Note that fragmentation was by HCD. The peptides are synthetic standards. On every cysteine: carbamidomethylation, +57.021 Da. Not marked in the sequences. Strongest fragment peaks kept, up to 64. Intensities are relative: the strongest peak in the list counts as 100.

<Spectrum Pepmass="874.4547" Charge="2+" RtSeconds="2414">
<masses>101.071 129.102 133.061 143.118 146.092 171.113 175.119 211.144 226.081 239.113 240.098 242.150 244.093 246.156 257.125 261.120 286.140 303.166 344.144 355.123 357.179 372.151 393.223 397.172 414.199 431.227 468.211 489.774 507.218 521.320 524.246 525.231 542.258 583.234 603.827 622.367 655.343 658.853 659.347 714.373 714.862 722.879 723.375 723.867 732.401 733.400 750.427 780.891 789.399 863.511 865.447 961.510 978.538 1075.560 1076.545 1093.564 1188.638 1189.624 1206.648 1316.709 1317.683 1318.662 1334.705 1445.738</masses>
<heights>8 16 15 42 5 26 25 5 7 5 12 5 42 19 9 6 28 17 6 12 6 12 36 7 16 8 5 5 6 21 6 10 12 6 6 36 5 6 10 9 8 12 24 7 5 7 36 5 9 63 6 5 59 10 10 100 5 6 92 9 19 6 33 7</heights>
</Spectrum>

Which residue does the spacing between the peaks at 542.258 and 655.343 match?
The two peaks differ by 113.085; this matches leucine or isoleucine (L/I), residue mass 113.084.

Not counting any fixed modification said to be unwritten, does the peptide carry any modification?
Modifications to report: none.

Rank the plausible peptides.
1. GLDQQLDDLQTKFAR: secure, 99%

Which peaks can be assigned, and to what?
175.119 is y(1)+, 246.156 is y(2)+, 393.223 is y(3)+, 521.320 is y(4)+, 622.367 is y(5)+, 750.427 is y(6)+, 863.511 is y(7)+, 978.538 is y(8)+, 489.774 is y(8)++, 1093.564 is y(9)+, 1206.648 is y(10)+, 603.827 is y(10)++, 1334.705 is y(11)+, 789.399 is y(13)++, 171.113 is b(2)+, 286.140 is b(3)+, 414.199 is b(4)+, 542.258 is b(5)+, 655.343 is b(6)+, 733.400 is y(6)-NH3+, 961.510 is y(8)-NH3+, 1075.560 is y(9)-H2O+, 1076.545 is y(9)-NH3+, 1188.638 is y(10)-H2O+, 1189.624 is y(10)-NH3+, 1317.683 is y(11)-NH3+, 658.853 is y(11)-H2O++, 659.347 is y(11)-NH3++, 1445.738 is y(12)-NH3+, 722.879 is y(12)-H2O++, 723.375 is y(12)-NH3++, 780.891 is y(13)-NH3++, 397.172 is b(4)-NH3+, 524.246 is b(5)-H2O+, 525.231 is b(5)-NH3+, 143.118 is a(2)+, 865.447 is precursor-H2O++, 242.150 is int. QL, 244.093 is int. DQ, 257.125 is int. QQ, 344.144 is int. LDD, 357.179 is int. LDQ, 372.151 is int. DQQ, 101.071 is imm Q

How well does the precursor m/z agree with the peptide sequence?
The expected m/z is 874.4523, making the error +2.7 ppm.

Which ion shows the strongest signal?
The ion observed at m/z 1093.564 is y(9)+. It represents the last 9 residues (DDLQTKFAR), charge 1+.